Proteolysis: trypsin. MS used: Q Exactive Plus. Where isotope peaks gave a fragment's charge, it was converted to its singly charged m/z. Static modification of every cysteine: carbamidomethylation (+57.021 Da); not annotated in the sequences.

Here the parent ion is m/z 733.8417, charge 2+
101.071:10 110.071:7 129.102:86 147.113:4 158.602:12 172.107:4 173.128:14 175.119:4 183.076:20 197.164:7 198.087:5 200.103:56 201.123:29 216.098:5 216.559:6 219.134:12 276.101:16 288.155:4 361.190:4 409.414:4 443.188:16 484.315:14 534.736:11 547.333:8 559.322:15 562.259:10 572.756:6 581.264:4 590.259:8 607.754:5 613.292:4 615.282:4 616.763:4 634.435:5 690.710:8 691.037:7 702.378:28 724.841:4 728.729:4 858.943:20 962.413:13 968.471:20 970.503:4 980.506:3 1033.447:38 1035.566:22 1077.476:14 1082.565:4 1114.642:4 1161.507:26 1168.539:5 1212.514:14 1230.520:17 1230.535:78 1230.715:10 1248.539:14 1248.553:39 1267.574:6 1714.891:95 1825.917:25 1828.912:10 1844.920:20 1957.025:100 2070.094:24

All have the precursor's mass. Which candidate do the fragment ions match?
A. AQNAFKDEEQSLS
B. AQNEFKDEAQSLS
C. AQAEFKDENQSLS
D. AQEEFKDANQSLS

Chosen: B (AQNEFKDEAQSLS). Match counts for b and y ions: 7 for A, 10 for B, 7 for C and 7 for D.

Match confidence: firm
Fragment annotation:
101.071	imm. Q
172.107	a2
183.076	b2-17
200.103	b2
201.123	y2-18
219.134	y2
288.155	y3-18
443.188	b4
562.259	a5
572.756	b10-17^2
581.264	b10^2
590.259	b5
724.841	p-18^2
962.413	b8
1033.447	b9
1161.507	b10
1230.535	b11-18
1248.553	b11
1267.574	y11